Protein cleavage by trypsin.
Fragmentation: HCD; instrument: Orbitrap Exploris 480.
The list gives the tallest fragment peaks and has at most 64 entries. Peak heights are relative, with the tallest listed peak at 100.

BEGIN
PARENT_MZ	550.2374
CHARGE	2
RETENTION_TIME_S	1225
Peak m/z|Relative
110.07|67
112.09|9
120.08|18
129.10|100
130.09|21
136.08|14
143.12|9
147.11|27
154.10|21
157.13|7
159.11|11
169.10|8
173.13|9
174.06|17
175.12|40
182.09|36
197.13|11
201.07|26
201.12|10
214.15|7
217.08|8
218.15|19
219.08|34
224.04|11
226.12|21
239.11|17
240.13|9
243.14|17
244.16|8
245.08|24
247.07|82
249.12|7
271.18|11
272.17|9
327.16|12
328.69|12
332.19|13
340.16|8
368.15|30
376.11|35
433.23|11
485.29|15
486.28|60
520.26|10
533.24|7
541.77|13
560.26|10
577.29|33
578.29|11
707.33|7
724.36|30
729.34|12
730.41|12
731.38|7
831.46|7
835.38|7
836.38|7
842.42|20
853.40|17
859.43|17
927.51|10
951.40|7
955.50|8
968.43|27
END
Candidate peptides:
1. MDEFGSTNKA (confidence 99%)
Modified residues: none
Chemical formula: C45H70N12O18S
Theoretical neutral mass: 1098.4652 Da
Share of listed intensity explained: 31%
Backbone bonds with an ion: 8 of 9
Fragment ions:
ion	m/z
F immonium	120.08
y2-NH3	201.12
y2	218.15
a2	219.08
b2	247.07
y3	332.19
b3	376.11
y4	433.23
y5	520.26
y6-NH3	560.26
y6	577.29
y7-NH3	707.33
y7	724.36
y8-H2O	835.38
y8-NH3	836.38
y8	853.40
y9-NH3	951.40
y9	968.43